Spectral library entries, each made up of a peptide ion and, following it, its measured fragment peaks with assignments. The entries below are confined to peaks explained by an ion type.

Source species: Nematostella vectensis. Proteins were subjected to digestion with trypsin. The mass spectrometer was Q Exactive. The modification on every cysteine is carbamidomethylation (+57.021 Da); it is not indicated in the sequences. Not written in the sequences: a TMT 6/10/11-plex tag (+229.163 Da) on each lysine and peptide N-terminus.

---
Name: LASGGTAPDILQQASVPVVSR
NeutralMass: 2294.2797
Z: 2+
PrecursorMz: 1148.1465
mz: [175.118, 197.128, 230.169, 262.150, 315.258, 343.253, 386.295, 414.290, 501.321, 540.310, 557.339, 615.364, 688.417, 716.411, 743.434, 759.453, 769.439, 787.448, 814.475, 999.526, 1070.593, 1112.613, 1183.676, 1225.696, 1296.758, 1508.839, 1738.946]
abundance: [23, 10, 100, 10, 31, 55, 9, 36, 23, 8, 48, 13, 10, 35, 10, 9, 8, 40, 10, 28, 10, 10, 8, 12, 26, 23, 10]
label: ["y1", "int. VP", "cleaved tag", "y2", "a1", "b1", "a2", "b2", "b3", "y5-NH3", "y5", "b5", "a6", "b6", "y7", "a7", "b7-H2O", "b7", "y8", "b9", "y10", "b10", "y11", "b11", "y12", "y14", "b16"]
Confidence: very strong

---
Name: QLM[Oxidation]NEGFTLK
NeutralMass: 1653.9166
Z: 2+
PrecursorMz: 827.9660
mz: [230.169, 330.232, 358.227, 376.274, 443.316, 471.311, 489.358, 554.347, 590.405, 668.390, 794.494, 797.432, 923.536, 1001.522, 1037.581, 1102.568, 1120.616, 1233.698]
abundance: [100, 27, 65, 51, 17, 29, 20, 12, 20, 10, 28, 15, 11, 11, 17, 10, 25, 22]
label: ["cleaved tag", "a1", "b1", "y1", "a2", "b2", "y2", "b3-CH4SO", "y3", "b4-CH4SO", "y5", "b5-CH4SO", "y6", "b7-CH4SO", "y7", "b8-CH4SO", "y8-CH4SO", "y9-CH4SO"]
Confidence: very strong

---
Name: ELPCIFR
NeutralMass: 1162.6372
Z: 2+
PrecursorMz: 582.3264
mz: [112.087, 120.081, 133.042, 158.092, 175.118, 230.169, 258.090, 305.160, 322.187, 331.217, 371.174, 444.301, 472.295, 675.326, 692.352, 805.435, 814.464, 842.461]
abundance: [13, 53, 9, 22, 100, 60, 18, 25, 8, 20, 21, 11, 66, 14, 37, 39, 21, 23]
label: ["imm. R-NH3", "imm. F", "imm. C(cam)", "y1-NH3", "y1", "cleaved tag", "int. PC", "y2-NH3", "y2", "a1", "int. LPC", "a2", "b2", "y5-NH3", "y5", "y6", "a5", "b5"]
Confidence: strong

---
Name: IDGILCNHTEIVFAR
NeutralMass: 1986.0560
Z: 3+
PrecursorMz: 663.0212
mz: [110.070, 120.079, 133.041, 158.090, 175.117, 229.127, 230.167, 376.193, 393.220, 458.275, 489.263, 492.287, 515.296, 600.384, 605.369, 628.379, 734.410, 741.461, 835.456, 901.489, 954.505, 972.513, 1015.531]
abundance: [100, 24, 24, 10, 50, 9, 20, 9, 11, 20, 18, 13, 26, 19, 20, 49, 31, 32, 45, 10, 11, 10, 17]
label: ["imm. H", "imm. F", "imm. C(cam)", "y1-NH3", "y1", "y2-NH3", "cleaved tag", "y3-NH3", "y3", "b2", "int. EIVF", "y4", "b3", "a4", "y5", "b4", "y6", "b5", "y7", "b6", "y8-H2O", "y8", "b7"]
Confidence: very strong

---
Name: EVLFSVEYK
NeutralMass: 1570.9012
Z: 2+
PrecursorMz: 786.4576
mz: [120.081, 136.075, 230.169, 331.216, 359.211, 376.274, 430.284, 458.279, 539.337, 571.363, 668.379, 718.430, 767.445, 805.464, 854.478, 904.530, 1001.546, 1033.572, 1114.630]
abundance: [9, 20, 100, 27, 77, 43, 17, 52, 31, 40, 18, 18, 9, 16, 22, 6, 18, 11, 10]
label: ["imm. F", "imm. Y", "cleaved tag", "a1", "b1", "y1", "a2", "b2", "y2", "b3", "y3", "b4", "y4", "b5", "y5", "b6", "y6", "b7", "y7"]
Confidence: very strong